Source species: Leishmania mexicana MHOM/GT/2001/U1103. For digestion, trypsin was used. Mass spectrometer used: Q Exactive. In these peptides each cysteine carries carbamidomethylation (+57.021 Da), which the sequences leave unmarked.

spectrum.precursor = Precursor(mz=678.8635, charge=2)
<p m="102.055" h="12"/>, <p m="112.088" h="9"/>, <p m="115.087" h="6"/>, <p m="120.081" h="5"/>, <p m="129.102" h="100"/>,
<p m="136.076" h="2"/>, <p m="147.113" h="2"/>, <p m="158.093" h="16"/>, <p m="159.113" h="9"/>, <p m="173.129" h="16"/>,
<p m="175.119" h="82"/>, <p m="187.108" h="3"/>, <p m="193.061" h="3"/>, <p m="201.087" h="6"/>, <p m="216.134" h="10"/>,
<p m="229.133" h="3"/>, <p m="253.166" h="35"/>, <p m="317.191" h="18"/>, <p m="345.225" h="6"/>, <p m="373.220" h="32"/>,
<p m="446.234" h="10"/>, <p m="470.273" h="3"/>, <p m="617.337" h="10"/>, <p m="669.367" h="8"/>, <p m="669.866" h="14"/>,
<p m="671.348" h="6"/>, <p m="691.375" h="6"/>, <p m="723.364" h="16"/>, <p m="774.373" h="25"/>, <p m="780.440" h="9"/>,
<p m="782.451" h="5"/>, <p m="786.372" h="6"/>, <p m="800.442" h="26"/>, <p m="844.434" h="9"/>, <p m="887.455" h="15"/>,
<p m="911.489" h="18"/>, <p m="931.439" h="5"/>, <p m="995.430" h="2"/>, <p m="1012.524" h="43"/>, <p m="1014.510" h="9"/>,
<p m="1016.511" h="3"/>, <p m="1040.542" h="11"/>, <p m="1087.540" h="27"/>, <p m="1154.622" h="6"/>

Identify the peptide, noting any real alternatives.
1. LRAELGAAEEAAR 0.99

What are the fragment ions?
102.055 imm. E; 112.088 imm. R-NH3; 158.093 y1-NH3; 175.119 y1; 201.087 internal AE; 229.133 y2-NH3; 253.166 b2-NH3; 317.191 y3; 446.234 y4; 470.273 b4; 669.866 prec-H2O 2+; 774.373 y8; 782.451 b8; 887.455 y9; 911.489 b9; 1016.511 y10; 1040.542 b10; 1087.540 y11

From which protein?
Viscerotropic leishmaniasis antigen (LMXM_05_0241, E9AKC9), residues 268 to 280 (shared; other genes: 1).

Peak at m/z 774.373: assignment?
At m/z 774.373 the ion is y8, which denotes the last 8 residues (GAAEEAAR), charge 1+.

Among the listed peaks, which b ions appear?
b4, b8, b9 and b10.

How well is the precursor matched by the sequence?
From the calculated m/z, 678.8651, an error of -2.4 ppm follows.